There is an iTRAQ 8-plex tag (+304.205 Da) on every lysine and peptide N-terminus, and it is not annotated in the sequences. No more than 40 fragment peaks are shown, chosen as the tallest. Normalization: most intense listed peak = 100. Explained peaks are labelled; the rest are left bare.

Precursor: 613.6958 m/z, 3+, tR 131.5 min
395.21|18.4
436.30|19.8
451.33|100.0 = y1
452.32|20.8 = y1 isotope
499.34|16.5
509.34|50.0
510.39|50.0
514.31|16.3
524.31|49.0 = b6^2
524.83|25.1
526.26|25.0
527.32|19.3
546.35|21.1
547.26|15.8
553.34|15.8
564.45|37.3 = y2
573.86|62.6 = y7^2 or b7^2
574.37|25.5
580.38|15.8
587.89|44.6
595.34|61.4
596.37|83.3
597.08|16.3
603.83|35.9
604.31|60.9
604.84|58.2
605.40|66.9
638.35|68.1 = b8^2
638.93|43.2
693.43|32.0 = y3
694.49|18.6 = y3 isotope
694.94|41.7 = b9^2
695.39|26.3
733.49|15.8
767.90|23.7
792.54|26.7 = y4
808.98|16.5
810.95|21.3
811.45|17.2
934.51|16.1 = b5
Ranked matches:
- SDWQLIVELK (0.99)
Formula: C71[13C]14H139N19[15N]2O23 | Bond coverage: 5 of 9 | Neutral mass: 1838.066 Da

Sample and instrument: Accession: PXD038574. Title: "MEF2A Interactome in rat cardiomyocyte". Sample: Rattus norvegicus. Digested with trypsin. Note that the data were acquired on Orbitrap Fusion with CID fragmentation. Fragment masses are of low resolution, good to about 0.5 m/z.